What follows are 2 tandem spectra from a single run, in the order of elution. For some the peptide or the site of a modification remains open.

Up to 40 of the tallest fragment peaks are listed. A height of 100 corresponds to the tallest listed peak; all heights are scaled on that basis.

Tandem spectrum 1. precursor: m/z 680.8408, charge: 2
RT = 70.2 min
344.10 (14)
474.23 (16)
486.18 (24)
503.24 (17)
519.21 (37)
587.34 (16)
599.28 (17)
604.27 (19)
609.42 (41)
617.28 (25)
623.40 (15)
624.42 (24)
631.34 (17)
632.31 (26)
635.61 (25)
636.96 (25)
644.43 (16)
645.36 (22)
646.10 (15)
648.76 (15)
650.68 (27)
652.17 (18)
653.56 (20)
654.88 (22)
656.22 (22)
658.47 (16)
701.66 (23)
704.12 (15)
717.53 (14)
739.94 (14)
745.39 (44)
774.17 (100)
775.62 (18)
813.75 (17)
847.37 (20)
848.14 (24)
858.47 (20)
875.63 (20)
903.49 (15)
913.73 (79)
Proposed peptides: no confident match

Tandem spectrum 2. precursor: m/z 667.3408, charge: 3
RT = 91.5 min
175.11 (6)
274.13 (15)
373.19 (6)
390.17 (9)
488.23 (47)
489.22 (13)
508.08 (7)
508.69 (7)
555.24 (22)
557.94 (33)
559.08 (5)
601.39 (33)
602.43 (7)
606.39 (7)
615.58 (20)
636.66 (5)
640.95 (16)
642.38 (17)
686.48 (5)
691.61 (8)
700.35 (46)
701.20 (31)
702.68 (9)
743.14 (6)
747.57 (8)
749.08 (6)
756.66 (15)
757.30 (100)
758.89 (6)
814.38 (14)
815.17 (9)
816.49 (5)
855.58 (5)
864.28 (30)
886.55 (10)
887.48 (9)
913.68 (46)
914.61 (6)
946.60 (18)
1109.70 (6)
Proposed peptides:
1) (cam)-GHYTEGAELVDAVLDVVR (0.40)
2) GH(cam)YTEGAELVDAVLDVVR (0.20)
3) GHYTE(cam)GAELVDAVLDVVR (0.05)
Same sequence; the site is what is uncertain.
Fragment assignments (top candidate):
y1: 175.11
y2: 274.13
y3: 373.19
y4: 488.23
y4 isotope: 489.22
b9^2+: 508.08
b10^2+: 557.94
y5: 601.39
y5 isotope: 602.43
b11^2+: 615.58
y12-H2O^2+: 640.95
y6 or b13^2+: 700.35
y14^2+: 743.14
b14^2+: 757.30
b15^2+: 814.38
b16^2+: 864.28
y8: 886.55
b17^2+: 913.68

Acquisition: The sample under study is from Homo sapiens. The study looks for nuclear binding partners of the oncogenic p73 isoform ΔNp73α in keratinocytes transformed by beta-HPV type 38 E6/E7 (38HK). Tandem affinity purification of nuclear extracts from 38HK stably expressing ΔNp73α-TAP was compared with cells expressing the TAP tag alone as a negative control. Nuclear extracts of about 2x10^8 38HK cells; tandem affinity purification on IgG Sepharose, TEV cleavage, then calmodulin Sepharose elution; LC-MS/MS on an LTQ Orbitrap Elite, three injections per sample. The sample: strain: 38HK (HPV38 E6/E7-transformed keratinocytes); material: nuclear protein extract; extract: tandem affinity purification (IgG then calmodulin). Digestion was done with trypsin. The instrument was LTQ Orbitrap Elite, and the fragmentation method was CID. MS2 resolution: low (0.5 m/z tolerance).